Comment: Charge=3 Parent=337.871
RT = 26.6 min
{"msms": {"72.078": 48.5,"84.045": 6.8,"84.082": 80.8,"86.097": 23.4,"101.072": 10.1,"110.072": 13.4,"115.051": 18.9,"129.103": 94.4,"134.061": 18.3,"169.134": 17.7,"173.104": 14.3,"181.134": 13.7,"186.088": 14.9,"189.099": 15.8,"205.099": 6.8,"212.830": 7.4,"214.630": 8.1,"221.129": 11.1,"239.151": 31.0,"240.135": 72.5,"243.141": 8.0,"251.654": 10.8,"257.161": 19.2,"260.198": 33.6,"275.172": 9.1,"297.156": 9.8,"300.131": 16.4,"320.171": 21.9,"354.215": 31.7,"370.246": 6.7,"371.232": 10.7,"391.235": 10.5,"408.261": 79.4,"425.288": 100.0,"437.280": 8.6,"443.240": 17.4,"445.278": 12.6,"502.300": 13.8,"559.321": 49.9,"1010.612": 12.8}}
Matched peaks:
260.198,y(2) +KL
445.278,y(4) +GQ
502.300,y(5) +G
251.654,y(5)^2
559.321,y(6) +G
257.161,b(2) +KQ
354.215,b(3) +P
370.246,y(3)-18
371.232,y(3)-17
214.630,y(4)-17^2
243.141,y(5)-17^2
239.151,b(2)-18
240.135,b(2)-17
300.131,int. GGGQ
84.045,immonium Q-17
84.082,immonium K-17
86.097,immonium L/I
101.072,immonium Q
Suggested sequence: KQPVGGGQKL (confidence 99%)
Modifications: none
Formula: C44H78N14O13
Calculated mass: 1010.5873 Da
Explained intensity: 44%
Bond coverage: 6 of 9
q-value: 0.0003
Source protein: Nucleolar and coiled-body phosphoprotein 1 (NOLC1, Q14978)
Protein's organism: Homo sapiens
Observed mass: 1010.591 Da
Order not fixed by the main ion series: K1-Q2, G7-Q8, K9-L10

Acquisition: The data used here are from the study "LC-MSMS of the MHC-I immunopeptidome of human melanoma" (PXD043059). Species of origin: Homo sapiens. No protease was used to prepare these peptides. Spectra were acquired on orbitrap.